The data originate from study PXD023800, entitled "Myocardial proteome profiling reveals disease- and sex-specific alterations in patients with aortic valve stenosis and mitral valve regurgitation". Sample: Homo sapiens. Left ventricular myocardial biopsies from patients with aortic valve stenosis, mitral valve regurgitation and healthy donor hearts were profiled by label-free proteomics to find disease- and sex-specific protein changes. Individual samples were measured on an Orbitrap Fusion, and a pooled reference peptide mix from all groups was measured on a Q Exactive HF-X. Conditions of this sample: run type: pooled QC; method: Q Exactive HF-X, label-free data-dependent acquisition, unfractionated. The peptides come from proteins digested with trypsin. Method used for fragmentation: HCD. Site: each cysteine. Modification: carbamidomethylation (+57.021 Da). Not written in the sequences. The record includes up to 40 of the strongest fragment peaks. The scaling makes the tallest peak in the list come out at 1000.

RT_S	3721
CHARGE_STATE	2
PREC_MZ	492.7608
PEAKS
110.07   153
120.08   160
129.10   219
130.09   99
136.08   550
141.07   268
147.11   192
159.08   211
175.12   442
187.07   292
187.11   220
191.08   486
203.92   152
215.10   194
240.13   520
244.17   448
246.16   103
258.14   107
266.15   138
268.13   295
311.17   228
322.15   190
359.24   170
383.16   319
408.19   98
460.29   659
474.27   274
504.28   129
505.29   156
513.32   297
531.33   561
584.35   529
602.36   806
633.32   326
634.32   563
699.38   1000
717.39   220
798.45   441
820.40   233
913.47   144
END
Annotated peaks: 159.08: a2; 175.12: y1; 187.07: b2; 187.11: int(DV-CO); 215.10: int(DV); 246.16: y2; 258.14: a3; 268.13: b3-H2O; 359.24: y3; 383.16: b4; 460.29: y4; 513.32: y5-H2O; 531.33: y5; 584.35: y6-H2O; 602.36: y6; 699.38: y7; 798.45: y8; 913.47: y9
Putative peptide: ADVD(-18.01)AATLAR - probable
Mods: dehydration on D4; Error: +3.5 ppm; Intensity explained: 54%; Cleavages seen: 9 of 9; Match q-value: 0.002; Protein match: Desmin (DES, P17661); Residues: 213-222; Organism: Homo sapiens; Measured neutral mass: 983.507 Da; Stretches of unproven order: none